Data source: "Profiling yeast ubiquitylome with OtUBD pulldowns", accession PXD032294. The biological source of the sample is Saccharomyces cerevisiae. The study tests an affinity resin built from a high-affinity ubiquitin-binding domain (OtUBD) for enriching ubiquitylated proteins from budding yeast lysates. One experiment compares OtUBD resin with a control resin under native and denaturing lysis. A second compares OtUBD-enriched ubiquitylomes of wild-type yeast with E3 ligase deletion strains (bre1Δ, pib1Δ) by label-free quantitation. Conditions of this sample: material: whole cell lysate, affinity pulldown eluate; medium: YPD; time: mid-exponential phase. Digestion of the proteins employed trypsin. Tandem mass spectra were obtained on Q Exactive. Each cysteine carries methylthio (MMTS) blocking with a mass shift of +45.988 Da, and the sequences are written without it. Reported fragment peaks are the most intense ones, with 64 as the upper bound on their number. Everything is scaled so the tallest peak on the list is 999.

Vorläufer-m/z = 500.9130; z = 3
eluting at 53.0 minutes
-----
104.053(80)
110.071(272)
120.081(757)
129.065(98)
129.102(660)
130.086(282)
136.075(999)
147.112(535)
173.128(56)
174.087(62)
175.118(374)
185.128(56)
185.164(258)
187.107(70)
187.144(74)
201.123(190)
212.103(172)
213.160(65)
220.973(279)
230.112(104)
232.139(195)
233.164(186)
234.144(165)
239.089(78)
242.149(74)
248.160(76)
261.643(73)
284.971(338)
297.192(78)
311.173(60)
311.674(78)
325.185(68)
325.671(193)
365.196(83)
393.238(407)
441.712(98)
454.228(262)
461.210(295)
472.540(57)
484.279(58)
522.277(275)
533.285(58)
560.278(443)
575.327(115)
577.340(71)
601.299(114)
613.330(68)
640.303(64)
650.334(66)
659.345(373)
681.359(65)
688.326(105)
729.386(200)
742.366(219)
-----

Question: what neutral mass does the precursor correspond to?
Using (m/z − 1.00728) × 3, the mass is 1499.717 Da.

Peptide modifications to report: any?
No reportable modification.

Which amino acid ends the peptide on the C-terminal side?
K (lysine).

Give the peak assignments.
y1 +K 147.11, y2 +S 234.14, y4 +GY 454.23, y5 +F 601.30, y6 +S 688.33, b3 +RVH 393.24, b4 +E 522.28, b4²⁺ 261.64, b5 +Q 650.33, b5²⁺ 325.67, y1-H2O 129.10, y1-NH3 130.09, b2-NH3²⁺ 120.08, b7-H2O²⁺ 441.71, immonium H 110.07, immonium Y 136.08

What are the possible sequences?
RVHEQYSFGYSK, firm

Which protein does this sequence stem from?
Phospholipid:diacylglycerol acyltransferase (LRO1, P40345), residues 482 to 493.

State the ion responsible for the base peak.
That peak, m/z 136.075, is immonium Y: the immonium ion of tyrosine.

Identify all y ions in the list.
y1, y2, y4, y5 and y6.

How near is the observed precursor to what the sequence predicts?
Theoretical m/z = 500.9125, thus error = +1.0 ppm.